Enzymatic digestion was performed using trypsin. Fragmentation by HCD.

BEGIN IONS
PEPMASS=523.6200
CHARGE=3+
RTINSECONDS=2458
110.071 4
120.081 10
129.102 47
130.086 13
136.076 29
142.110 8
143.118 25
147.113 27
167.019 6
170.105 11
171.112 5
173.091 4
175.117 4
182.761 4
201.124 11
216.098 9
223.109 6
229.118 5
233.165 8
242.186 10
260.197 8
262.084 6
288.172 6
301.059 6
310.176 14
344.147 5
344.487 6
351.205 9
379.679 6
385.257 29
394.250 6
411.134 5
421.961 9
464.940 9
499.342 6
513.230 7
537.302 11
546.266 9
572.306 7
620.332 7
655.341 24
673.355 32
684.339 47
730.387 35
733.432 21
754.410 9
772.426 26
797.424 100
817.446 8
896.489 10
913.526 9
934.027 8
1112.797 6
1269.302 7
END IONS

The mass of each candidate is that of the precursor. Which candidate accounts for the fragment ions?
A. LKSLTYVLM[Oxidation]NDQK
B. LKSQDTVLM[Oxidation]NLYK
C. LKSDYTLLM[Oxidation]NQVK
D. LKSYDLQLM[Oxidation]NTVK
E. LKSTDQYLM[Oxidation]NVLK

B: LKSQDTVLM[Oxidation]NLYK. The b and y ion matches total 2 for A, 10 for B, 2 for C, 2 for D and 7 for E.

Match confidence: 90%
Fragment matches: 129.102 is y1-18, 130.086 is y1-17, 136.076 is Imm-Y, 147.113 is y1, 201.124 is int TV, 216.098 is int SQ, 242.186 is b2, 262.084 is int M[Oxidation]N, 310.176 is y2, 537.302 is y4, 572.306 is b5, 655.341 is b6-18, 673.355 is b6, 684.339 is y5, 754.410 is b7-18, 772.426 is b7, 797.424 is y6, 896.489 is y7